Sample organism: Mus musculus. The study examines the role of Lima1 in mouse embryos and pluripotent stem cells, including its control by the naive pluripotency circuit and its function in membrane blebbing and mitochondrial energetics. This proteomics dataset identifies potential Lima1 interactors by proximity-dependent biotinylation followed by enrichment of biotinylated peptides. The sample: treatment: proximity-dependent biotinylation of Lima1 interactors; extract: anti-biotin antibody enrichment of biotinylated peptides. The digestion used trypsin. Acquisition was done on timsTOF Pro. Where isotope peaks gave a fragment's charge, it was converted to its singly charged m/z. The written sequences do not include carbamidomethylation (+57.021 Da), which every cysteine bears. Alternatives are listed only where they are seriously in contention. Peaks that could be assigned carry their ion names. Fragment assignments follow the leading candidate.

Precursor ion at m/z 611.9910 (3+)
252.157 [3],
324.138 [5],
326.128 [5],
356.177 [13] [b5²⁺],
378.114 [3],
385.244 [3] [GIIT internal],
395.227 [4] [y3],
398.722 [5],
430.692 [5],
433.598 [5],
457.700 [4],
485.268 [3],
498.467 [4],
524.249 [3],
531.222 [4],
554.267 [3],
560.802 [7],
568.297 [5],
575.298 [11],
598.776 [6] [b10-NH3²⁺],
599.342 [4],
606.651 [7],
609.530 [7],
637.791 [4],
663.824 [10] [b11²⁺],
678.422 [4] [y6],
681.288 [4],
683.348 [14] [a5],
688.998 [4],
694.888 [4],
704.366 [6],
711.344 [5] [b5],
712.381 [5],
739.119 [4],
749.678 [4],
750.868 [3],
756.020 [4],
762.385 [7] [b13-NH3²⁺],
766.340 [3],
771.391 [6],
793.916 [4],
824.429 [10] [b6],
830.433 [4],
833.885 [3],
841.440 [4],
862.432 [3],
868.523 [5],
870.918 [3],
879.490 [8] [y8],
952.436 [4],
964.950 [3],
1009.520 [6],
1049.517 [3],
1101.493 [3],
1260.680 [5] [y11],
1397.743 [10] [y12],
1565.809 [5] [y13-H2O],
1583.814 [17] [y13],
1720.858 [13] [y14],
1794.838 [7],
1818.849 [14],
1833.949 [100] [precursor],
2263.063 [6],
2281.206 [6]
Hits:
1. LHWHHLMSNGIITFK [99%]
Elemental formula: C86H128N24O19S; Monoisotopic mass: 1832.9508 Da; Precursor mass error: +0.2 ppm; Intensity explained: 52%; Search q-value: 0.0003; Protein match: Cullin-5 (Cul5, Q9D5V5); Residues: 571-585; Taxon: Mus musculus; Observed mass: 1832.951 Da; Residues the ladder does not order: S8-N9, G10-I11, T13-K15